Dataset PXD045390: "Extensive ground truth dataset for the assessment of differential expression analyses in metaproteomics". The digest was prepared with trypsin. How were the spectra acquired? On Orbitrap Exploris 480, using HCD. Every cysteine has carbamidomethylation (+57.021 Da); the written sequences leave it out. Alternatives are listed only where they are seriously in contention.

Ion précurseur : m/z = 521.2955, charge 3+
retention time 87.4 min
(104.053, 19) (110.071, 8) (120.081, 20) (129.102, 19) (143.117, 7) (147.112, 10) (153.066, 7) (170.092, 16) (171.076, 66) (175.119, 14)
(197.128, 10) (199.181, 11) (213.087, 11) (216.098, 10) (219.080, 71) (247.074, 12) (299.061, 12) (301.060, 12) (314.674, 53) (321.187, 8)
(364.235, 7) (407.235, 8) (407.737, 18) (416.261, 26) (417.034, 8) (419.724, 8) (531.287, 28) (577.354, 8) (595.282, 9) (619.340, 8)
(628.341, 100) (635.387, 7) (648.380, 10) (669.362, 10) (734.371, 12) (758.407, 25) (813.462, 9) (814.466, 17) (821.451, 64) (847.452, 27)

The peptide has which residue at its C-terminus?
R, arginine.

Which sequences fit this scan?
- LLHGTLADLPDLQR (confidence 99%)

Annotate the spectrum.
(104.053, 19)[?] (110.071, 8)[immonium H] (120.081, 20)[?] (129.102, 19)[?] (143.117, 7)[?] (147.112, 10)[?] (153.066, 7)[?] (170.092, 16)[?] (171.076, 66)[?] (175.119, 14)[y1]
(197.128, 10)[?] (199.181, 11)[a2] (213.087, 11)[internal PD] (216.098, 10)[?] (219.080, 71)[?] (247.074, 12)[?] (299.061, 12)[?] (301.060, 12)[?] (314.674, 53)[y5++] (321.187, 8)[?]
(364.235, 7)[b3] (407.235, 8)[?] (407.737, 18)[?] (416.261, 26)[y3] (417.034, 8)[?] (419.724, 8)[y7-H2O++] (531.287, 28)[y4] (577.354, 8)[?] (595.282, 9)[?] (619.340, 8)[?]
(628.341, 100)[y5] (635.387, 7)[b6] (648.380, 10)[?] (669.362, 10)[?] (734.371, 12)[?] (758.407, 25)[?] (813.462, 9)[?] (814.466, 17)[?] (821.451, 64)[b8] (847.452, 27)[?]

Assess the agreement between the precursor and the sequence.
Calculated m/z 521.2947 implies an error of +1.5 ppm.

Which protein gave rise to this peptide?
Siroheme synthase (cysG2, Q1MGY7, Rhizobium johnstonii), residues 427 to 440; number of other genes with the same peptide: 1.